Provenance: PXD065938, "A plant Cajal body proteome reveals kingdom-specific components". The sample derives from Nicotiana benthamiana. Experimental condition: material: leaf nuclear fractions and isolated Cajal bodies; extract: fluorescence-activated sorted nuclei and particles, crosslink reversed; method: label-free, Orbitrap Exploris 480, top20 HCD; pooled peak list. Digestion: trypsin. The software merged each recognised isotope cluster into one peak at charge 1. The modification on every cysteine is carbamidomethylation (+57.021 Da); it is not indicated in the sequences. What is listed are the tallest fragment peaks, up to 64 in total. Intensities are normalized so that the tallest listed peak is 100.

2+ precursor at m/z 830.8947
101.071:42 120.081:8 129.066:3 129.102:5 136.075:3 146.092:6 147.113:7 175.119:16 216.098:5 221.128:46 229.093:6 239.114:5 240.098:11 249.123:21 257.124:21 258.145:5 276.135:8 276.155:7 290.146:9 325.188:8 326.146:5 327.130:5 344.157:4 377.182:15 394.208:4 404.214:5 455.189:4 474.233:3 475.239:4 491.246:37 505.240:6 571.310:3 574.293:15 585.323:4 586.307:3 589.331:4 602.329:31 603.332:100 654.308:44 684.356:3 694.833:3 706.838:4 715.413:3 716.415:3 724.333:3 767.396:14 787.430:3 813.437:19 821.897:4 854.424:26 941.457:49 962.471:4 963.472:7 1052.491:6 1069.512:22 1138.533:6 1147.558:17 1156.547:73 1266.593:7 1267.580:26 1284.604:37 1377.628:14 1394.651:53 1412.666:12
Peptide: TFQQSQSSIYSQEK
How sure: secure
Also possible: none
Mods: none; Calculated mass: 1659.7740 Da; Measured neutral mass: 1659.775 Da; Residues the ladder does not order: T1-F2
Interpreted peaks:
ion	m/z
y1	147.113
y2	276.155
y3	404.214
y4	491.246
y5	654.308
y6	767.396
y7	854.424
y8	941.457
y9	1069.512
y10	1156.547
y11	1284.604
y12	1412.666
y12++	706.838
b2	249.123
b3	377.182
b4	505.240
y1-H2O	129.102
y2-H2O	258.145
y9-NH3	1052.491
y10-H2O	1138.533
y11-H2O	1266.593
y11-NH3	1267.580
y12-H2O	1394.651
a2	221.128
int QS	216.098
int QQ	257.124
int FQ	276.135
int QQS-H2O	326.146
int QQS	344.157
immonium Q	101.071
immonium F	120.081
immonium Y	136.075